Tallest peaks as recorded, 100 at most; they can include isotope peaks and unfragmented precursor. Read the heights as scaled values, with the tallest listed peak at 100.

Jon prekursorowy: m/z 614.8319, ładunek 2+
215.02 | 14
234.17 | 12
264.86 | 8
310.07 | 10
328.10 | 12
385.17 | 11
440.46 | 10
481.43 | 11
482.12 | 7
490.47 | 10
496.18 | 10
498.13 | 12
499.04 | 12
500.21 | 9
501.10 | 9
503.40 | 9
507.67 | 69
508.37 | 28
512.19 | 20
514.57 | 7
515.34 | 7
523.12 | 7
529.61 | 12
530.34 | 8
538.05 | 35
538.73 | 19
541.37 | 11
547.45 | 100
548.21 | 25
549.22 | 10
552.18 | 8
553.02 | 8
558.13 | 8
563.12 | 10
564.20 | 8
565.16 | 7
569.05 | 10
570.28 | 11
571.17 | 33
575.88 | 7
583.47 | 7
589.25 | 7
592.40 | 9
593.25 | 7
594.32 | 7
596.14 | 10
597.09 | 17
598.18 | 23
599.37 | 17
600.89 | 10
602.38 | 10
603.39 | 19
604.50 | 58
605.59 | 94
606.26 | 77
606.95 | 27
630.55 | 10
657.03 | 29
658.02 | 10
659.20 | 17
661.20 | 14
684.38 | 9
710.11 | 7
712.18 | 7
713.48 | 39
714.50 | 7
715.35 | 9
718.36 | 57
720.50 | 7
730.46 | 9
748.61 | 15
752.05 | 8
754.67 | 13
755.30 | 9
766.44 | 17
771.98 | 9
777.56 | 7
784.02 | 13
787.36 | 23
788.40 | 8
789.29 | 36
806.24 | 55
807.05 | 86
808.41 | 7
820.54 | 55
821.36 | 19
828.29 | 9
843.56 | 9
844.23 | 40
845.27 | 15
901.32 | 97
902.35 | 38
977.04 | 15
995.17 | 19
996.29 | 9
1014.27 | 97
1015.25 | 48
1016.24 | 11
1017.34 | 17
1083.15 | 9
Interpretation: LTLGGGAYYVSK
Estimated confidence: firm
Next best: none
Elemental formula: C57H89N13O17
Calculated mass: 1227.6499 Da
Precursor mass error: -0.6 ppm
Matched intensity: 32%
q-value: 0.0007
Observed mass: 1227.649 Da
Labelled peaks:
mz,ion
215.02,b2
234.17,y2
310.07,b3-H2O
328.10,b3
385.17,b4
496.18,y4
499.04,b6
507.67,y10++
552.18,b7-H2O
570.28,b7
605.59,p-H2O++
659.20,y5
712.18,y6-H2O
715.35,b8-H2O
787.36,y7
788.40,y7 M+1
844.23,y8
845.27,y8 M+1
901.32,y9
902.35,y9 M+1
1014.27,y10
1015.25,y10 M+1

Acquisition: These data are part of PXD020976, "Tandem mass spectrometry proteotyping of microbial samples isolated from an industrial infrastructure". Protease: trypsin. Run on LTQ Orbitrap. Expect fragment mass errors of up to 0.5 m/z.